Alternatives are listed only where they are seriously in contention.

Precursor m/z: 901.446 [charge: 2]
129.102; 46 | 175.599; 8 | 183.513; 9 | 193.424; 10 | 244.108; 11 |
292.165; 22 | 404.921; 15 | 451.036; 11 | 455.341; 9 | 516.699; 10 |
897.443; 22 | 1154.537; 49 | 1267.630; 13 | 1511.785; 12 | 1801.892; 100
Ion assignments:
m/z 1801.892: prec
m/z 1154.537: y10
m/z 897.443: y8
m/z 292.165: b2
m/z 1267.630: y11
Rank 1: YKGWLEQGSDKFSTR - 90%
Elemental formula: C81H120N22O25; Explained intensity: 59%; Cleavages seen: 4 of 14; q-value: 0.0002; Protein match: Uncharacterized protein (NVIE_004690, A0A060HH37); Location: 192-206; Taxon: Nitrososphaera viennensis

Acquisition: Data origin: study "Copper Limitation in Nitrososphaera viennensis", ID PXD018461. The sample under study is from Nitrososphaera viennensis EN76. Sample details: strain: EN76; material: cells; treatment: copper limitation (TETA chelator); time: 13 days; extract: TRIzol protein extract. The protease here was trypsin. Acquired on Q Exactive Plus. Where isotope peaks gave a fragment's charge, it was converted to its singly charged m/z.